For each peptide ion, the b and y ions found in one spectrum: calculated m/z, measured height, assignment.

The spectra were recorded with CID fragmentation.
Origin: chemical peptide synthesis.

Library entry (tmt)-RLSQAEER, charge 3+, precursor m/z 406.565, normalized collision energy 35
457.766;100.0 [b6++]
304.162;45.0 [y2]
522.288;39.0 [b7++]
175.119;15.0 [y1]
393.245;10.0 [b5++]
504.241;8.0 [y4]
357.727;5.0 [b4++]
433.204;4.0 [y3]
293.697;2.0 [b3++]
386.271;2.0 [b1]
193.639;1.0 [b1++]
252.624;1.0 [y4++]
586.387;1.0 [b3]
632.300;1.0 [y5]
719.332;1.0 [y6]

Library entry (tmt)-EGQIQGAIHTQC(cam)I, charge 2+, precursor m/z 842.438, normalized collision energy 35
1026.578;100.0 [b8]
776.891;63.0 [b12++]
658.298;56.0 [y5]
696.875;50.0 [b11++]
913.494;45.0 [b7]
632.846;42.0 [b10++]
785.435;41.0 [b5]
1163.637;40.0 [b9]
1027.499;35.0 [y9]
582.322;25.0 [b9++]
544.293;17.0 [b3]
657.377;16.0 [b4]
1264.685;14.0 [b10]
771.382;12.0 [y6]
899.440;11.0 [y8]
420.191;7.0 [y3]
521.239;6.0 [y4]
292.133;5.0 [y2]
1325.663;4.0 [y12]
359.213;3.0 [b1]
421.713;3.0 [y7++]
663.335;1.0 [y12++]
1140.583;1.0 [y10]

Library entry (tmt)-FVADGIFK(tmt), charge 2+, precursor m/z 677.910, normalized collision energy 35
693.450;100.0 [y4]
662.371;98.0 [b4]
523.344;29.0 [y2]
879.514;28.0 [y6]
377.239;27.0 [b1]
476.307;22.0 [b2]
978.582;20.0 [y7]
979.545;19.0 [b7]
808.477;16.0 [y5]
832.477;16.0 [b6]
376.276;15.0 [y1]
547.344;15.0 [b3]
719.393;8.0 [b5]
636.428;4.0 [y3]

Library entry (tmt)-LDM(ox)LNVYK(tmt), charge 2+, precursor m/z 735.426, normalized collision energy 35
458.281;100.0 [b2]
1012.570;52.0 [y6]
376.276;11.0 [y1]
539.339;11.0 [y2]
343.254;9.0 [b1]
1127.597;9.0 [y7]
752.450;5.0 [y4]
865.534;5.0 [y5]
1094.575;5.0 [b7]
638.407;4.0 [y3]
718.401;4.0 [b4]
931.512;4.0 [b6]
605.317;3.0 [b3]
832.444;1.0 [b5]

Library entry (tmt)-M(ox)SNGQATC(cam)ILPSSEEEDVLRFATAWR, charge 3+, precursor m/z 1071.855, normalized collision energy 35
560.325;100.0 [y9++]
1419.180;66.7 [y25++]
617.838;33.3 [y10++]
682.359;33.3 [y11++]
746.881;33.3 [y12++]
946.961;33.3 [y16++]
1318.642;33.3 [y23++]
1321.644;33.3 [b10]
1375.664;33.3 [y24++]
1520.223;33.3 [b25++]

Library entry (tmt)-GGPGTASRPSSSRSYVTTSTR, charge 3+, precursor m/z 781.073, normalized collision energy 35
714.857;100.0 [y13++]
1084.051;72.0 [b20++]
914.458;52.0 [y8]
457.733;44.0 [y8++]
757.404;44.0 [b7]
1070.559;44.0 [y9]
871.943;28.0 [y16++]
913.505;28.0 [b8]
670.372;24.0 [b6]
827.426;24.0 [y7]
599.335;20.0 [b5]
999.504;16.0 [y19++]
344.213;12.0 [b2]
498.287;12.0 [b4]
592.815;12.0 [b11++]
636.331;12.0 [b12++]
664.362;12.0 [y6]
666.331;12.0 [y12++]
757.897;12.0 [b14++]
922.466;12.0 [y17++]
939.487;12.0 [b17++]
1033.527;12.0 [b19++]
505.783;8.0 [b9++]
565.294;8.0 [y5]
622.815;8.0 [y11++]
839.429;8.0 [b15++]
990.011;8.0 [b18++]
1010.558;8.0 [b9]
1028.014;8.0 [y20++]
287.192;4.0 [b1]
464.246;4.0 [y4]
535.783;4.0 [y9++]
579.299;4.0 [y10++]
888.963;4.0 [b16++]
950.977;4.0 [y18++]
1097.590;4.0 [b10]
1184.622;4.0 [b11]
1428.708;4.0 [y13]

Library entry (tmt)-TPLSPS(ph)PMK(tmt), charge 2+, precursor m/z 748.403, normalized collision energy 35
604.369;100.0 [y3]
628.387;50.0 [b4]
331.218;29.0 [b1]
376.276;24.0 [y1]
868.420;21.0 [y5]
725.440;14.0 [b5]
1165.589;12.0 [y8]
1068.536;11.0 [y7]
771.367;10.0 [y4]
892.438;10.0 [b6]
507.316;9.0 [y2]
541.355;9.0 [b3]
583.298;8.0 [y8++]
1120.531;7.0 [b8]
428.271;4.0 [b2]
955.452;4.0 [y6]
434.714;3.0 [y5++]
534.772;3.0 [y7++]
989.491;3.0 [b7]
386.187;1.0 [y4++]

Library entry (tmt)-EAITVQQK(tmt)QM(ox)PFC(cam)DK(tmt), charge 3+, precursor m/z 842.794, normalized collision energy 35
376.276;100.0 [y1]
816.463;100.0 [b10++]
742.945;75.0 [b9++]
895.455;75.0 [y5]
1076.053;75.0 [b14++]
743.450;50.0 [b5]
543.334;25.0 [b3]
678.916;25.0 [b8++]
992.523;25.0 [y12++]
1084.584;25.0 [y14++]

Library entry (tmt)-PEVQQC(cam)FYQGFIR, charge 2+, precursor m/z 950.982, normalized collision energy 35
456.266;100.0 [b2]
1445.699;86.9 [y11]
1346.631;79.0 [y10]
1090.514;76.3 [y8]
683.393;71.0 [b4]
1118.550;60.5 [b7]
555.334;57.9 [b3]
1218.572;57.9 [y9]
783.415;52.6 [y6]
1281.614;52.6 [b8]
811.451;50.0 [b5]
930.483;47.4 [y7]
1726.846;39.5 [b12]
971.482;36.8 [b6]
1409.672;34.2 [b9]
620.352;21.1 [y5]
1613.762;18.4 [b11]
492.293;15.8 [y4]
1574.742;15.8 [y12]
1466.694;13.2 [b10]
288.203;7.9 [y2]
435.271;5.3 [y3]
545.761;5.3 [y8++]
787.875;5.3 [y12++]
609.790;2.6 [y9++]
723.353;2.6 [y11++]

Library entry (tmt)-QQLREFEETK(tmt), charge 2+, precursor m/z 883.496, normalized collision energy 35
1160.626;100.0 [b7]
477.323;86.0 [y2]
606.366;84.0 [y3]
1289.669;73.0 [b8]
1408.763;38.0 [y9]
645.338;34.0 [b8++]
1011.520;34.0 [y6]
486.287;30.0 [b2]
704.885;29.0 [y9++]
755.473;28.0 [b4]
376.276;27.0 [y1]
599.371;24.0 [b3]
735.409;24.0 [y4]
1390.716;20.0 [b9]
358.229;11.0 [b1]
640.856;10.0 [y8++]
695.862;9.0 [b9++]
580.817;8.0 [b7++]
1031.583;8.0 [b6]
1167.621;8.0 [y7]
1280.705;7.0 [y8]
584.314;2.0 [y7++]

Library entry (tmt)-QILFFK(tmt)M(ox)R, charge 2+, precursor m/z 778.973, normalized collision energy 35
358.229;100.0 [b1]
471.313;84.5 [b2]
584.397;75.9 [b3]
1086.633;50.0 [y6]
731.465;48.3 [b4]
973.549;46.6 [y5]
1199.717;46.6 [y7]
691.917;36.2 [b7++]
826.481;29.3 [y4]
618.399;25.9 [b6++]
878.534;24.1 [b5]
1382.827;17.2 [b7]
1235.792;15.5 [b6]
679.412;13.8 [y3]
600.362;8.6 [y7++]
543.820;6.9 [y6++]
322.154;3.4 [y2]
487.278;3.4 [y5++]